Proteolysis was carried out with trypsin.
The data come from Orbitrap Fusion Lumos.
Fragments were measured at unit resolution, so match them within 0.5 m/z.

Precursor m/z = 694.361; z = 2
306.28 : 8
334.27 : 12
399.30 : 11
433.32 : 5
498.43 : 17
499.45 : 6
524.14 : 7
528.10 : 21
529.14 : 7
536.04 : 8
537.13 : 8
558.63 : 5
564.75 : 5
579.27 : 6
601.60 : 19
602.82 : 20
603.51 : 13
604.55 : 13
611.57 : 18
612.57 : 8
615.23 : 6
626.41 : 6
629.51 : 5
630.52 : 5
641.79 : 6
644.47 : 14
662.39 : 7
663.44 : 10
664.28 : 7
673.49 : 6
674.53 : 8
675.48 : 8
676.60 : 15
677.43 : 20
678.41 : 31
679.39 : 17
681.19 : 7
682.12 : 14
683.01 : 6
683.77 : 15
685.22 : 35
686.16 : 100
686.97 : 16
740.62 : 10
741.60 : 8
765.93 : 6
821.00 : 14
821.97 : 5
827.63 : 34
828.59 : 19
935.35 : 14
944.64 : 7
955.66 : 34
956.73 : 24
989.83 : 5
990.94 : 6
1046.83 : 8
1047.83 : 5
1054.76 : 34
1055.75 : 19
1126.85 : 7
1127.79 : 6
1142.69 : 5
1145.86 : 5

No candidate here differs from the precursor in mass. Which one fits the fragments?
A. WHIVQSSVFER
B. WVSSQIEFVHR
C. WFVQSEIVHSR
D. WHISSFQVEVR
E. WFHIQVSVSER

Choice C (WFVQSEIVHSR).

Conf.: very high
Annotated peaks:
306.28 a2
334.27 b2
399.30 y3
433.32 b3
498.43 y4
499.45 y4 isotope
528.10 y9++
601.60 y10++
611.57 y5
612.57 y5 isotope
685.22 prec-H2O++
740.62 y6
827.63 y7
828.59 y7 isotope
955.66 y8
956.73 y8 isotope
1054.76 y9
1055.75 y9 isotope
1126.85 b9
1127.79 b9 isotope